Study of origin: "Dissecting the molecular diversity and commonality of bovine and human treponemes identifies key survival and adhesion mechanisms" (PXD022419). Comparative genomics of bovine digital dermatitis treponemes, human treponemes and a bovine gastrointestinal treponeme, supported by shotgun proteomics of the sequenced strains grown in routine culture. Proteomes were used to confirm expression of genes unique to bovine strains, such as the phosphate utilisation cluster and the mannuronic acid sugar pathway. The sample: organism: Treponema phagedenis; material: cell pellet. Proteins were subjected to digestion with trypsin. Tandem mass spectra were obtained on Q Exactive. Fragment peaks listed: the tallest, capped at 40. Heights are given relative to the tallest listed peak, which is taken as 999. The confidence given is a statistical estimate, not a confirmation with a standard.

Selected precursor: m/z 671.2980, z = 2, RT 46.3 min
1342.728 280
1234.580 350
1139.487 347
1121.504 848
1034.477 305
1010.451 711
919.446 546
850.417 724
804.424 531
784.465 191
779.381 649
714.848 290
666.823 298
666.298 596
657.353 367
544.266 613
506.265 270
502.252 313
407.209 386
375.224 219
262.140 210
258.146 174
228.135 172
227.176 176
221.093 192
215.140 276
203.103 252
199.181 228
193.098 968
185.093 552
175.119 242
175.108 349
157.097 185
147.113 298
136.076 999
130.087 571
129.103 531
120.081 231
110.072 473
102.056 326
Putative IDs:
* TTEC[Carbamidomethyl]ALC[Carbamidomethyl]MLDK	0.99
Elemental formula: C53H92N14O20S3
Calculated mass: 1340.5774 Da
Mass error: +3.0 ppm
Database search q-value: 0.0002
Measured neutral mass: 1340.581 Da
What each peak is:
imm. E: 102.06
y1-H2O: 129.10
y1-NH3: 130.09
y1: 147.11
a2: 175.11
b2-H2O: 185.09
b2: 203.10
y2: 262.14
y3: 375.22
y4: 506.27
y5: 666.30
y6: 779.38
y7: 850.42
y8: 1010.45
y9: 1139.49